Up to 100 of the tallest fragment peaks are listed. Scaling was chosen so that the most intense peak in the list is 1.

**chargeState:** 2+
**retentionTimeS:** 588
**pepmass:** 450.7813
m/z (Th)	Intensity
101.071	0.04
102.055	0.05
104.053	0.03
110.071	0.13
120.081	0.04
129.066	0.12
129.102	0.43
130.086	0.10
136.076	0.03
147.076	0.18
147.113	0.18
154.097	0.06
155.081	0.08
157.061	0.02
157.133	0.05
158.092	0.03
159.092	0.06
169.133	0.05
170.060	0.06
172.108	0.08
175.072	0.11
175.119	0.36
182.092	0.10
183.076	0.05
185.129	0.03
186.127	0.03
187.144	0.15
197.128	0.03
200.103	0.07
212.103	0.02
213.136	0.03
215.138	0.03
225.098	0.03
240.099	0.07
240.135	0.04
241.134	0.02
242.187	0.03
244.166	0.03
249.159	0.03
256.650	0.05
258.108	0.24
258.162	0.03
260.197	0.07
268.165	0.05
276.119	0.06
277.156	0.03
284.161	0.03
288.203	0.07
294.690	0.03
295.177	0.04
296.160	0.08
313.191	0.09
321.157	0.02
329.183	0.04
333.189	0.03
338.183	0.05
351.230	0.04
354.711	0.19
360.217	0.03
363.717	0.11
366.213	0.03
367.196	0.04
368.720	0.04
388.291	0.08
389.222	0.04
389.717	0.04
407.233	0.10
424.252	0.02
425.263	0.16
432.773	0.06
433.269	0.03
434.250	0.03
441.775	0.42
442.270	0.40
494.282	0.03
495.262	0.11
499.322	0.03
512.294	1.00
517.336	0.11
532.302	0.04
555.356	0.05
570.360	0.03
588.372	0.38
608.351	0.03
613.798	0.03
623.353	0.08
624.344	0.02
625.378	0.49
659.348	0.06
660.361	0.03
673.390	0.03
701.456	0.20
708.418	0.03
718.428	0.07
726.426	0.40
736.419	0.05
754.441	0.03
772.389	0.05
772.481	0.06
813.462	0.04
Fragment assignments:
* 147.113 = y1 +K
* 260.197 = y2 +L
* 388.291 = y3 +K
* 517.336 = y4 +E
* 588.372 = y5 +A
* 294.690 = y5++
* 701.456 = y6 +I
* 351.230 = y6++
* 200.103 = b2 +QA
* 313.191 = b3 +I
* 754.441 = b7
* 129.102 = y1-H2O
* 130.086 = y1-NH3
* 242.187 = y2-H2O
* 499.322 = y4-H2O
* 570.360 = y5-H2O
* 182.092 = b2-H2O
* 183.076 = b2-NH3
* 295.177 = b3-H2O
* 296.160 = b3-NH3
* 366.213 = b4-H2O
* 367.196 = b4-NH3
* 495.262 = b5-H2O
* 623.353 = b6-H2O
* 368.720 = b7-H2O++
* 101.071 = a1
* 172.108 = a2
* 441.775 = precursor-H2O++
* 442.270 = precursor-NH3++
* 329.183 = int. AEK
* 102.055 = E immonium
Rank 1: QAIAEKLK
Conf.: 99%
Molecular formula: C40H73N11O12 | Calculated monoisotopic mass: 899.5440 Da | Intensity explained: 37% | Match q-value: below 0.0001 | From protein: Aminotransferase (Amuc_1589, B2ULM2) | Position in protein: 75-82

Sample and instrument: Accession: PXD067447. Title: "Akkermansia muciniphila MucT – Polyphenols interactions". organism=Akkermansia muciniphila ATCC BAA-835. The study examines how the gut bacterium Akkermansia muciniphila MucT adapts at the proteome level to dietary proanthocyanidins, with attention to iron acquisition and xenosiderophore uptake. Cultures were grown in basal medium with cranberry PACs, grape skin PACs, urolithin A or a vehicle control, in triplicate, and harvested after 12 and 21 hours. Sample details: strain: MucT (ATCC BAA-835); material: cells; medium: basal medium; treatment: vehicle control; time: 21 h. The peptides come from proteins digested with trypsin. Instrument: Orbitrap Exploris 480, HCD.